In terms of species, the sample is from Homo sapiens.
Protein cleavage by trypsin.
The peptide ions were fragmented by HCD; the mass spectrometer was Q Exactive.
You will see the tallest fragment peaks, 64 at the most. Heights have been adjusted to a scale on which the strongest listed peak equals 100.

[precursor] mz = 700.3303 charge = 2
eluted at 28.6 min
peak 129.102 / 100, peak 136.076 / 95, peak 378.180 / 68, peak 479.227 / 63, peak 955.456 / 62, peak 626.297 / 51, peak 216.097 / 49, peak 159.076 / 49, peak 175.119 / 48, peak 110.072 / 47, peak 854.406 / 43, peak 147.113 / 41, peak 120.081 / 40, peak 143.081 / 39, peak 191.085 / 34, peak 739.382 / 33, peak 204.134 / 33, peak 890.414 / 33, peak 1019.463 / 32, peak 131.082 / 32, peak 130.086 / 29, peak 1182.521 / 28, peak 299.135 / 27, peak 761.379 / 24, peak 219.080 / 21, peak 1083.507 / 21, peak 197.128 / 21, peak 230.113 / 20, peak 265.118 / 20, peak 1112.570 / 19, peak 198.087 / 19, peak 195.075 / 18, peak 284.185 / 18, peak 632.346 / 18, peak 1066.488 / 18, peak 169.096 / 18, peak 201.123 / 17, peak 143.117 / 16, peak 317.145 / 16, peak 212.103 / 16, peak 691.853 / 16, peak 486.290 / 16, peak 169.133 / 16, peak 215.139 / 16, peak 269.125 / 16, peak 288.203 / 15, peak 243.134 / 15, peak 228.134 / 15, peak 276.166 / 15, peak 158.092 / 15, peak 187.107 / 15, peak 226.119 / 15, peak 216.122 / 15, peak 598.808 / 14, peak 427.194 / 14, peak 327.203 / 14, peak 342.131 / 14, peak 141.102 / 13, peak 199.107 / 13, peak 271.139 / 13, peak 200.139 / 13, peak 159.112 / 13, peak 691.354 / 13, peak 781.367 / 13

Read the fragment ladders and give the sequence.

A precursor at m/z 700.3303 with charge 2+ means a neutral mass of 1398.646 Da.

y ladder as read from the C-terminus, with water plus a proton (19.018) as the base:
y1 147.113: +128.095 = K
y2 204.134: +57.021 = G
y? 378.180: +174.046 = maybe S + S
y? 479.227: +101.047 = T
y? 626.297: +147.070 = F
y? 739.382: +113.085 = L/I
y? 854.406: +115.024 = D
y? 955.456: +101.050 = T
y? 1083.507: +128.051 = Q
From the last y ion up to MH+: 316.15 = tentatively C(+57.02) + R, order unknown

b ions read from the N-terminal end; the starting point is a proton (1.007):
b2 159.076: +158.069 = tentatively A + S, or G + T, order unknown
b3 216.097: +57.021 = G
b4 317.145: +101.048 = T

These singly charged ions give only part of the sequence: [gap 158.069]GTQTDLFT[gap 174.046]GK. Leu and Ile weigh the same, so both are written L.

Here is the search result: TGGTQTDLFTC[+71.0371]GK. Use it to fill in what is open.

The gap of 158.069 is TG, calculated 158.069.
The gap of 174.046 is C[+71.0371], calculated 174.046.
The whole peptide comes to 1398.645 Da, against 1398.646 measured.

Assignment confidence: fairly confident, 90%
Annotated peaks: y1 = 147.113 | y2 = 204.134 | y3 = 378.180 | y4 = 479.227 | y5 = 626.297 | y6 = 739.382 | y7 = 854.406 | y8 = 955.456 | y9 = 1083.507 | b2 = 159.076 | b3 = 216.097 | b4 = 317.145 | y1-H2O = 129.102 | y1-NH3 = 130.086 | y2-NH3 = 187.107 | y9-NH3 = 1066.488 | b3-H2O = 198.087 | b4-H2O = 299.135 | b5-H2O = 427.194 | a2 = 131.082 | int(TQ-H2O) = 212.103 | int(TQ) = 230.113 | imm. F = 120.081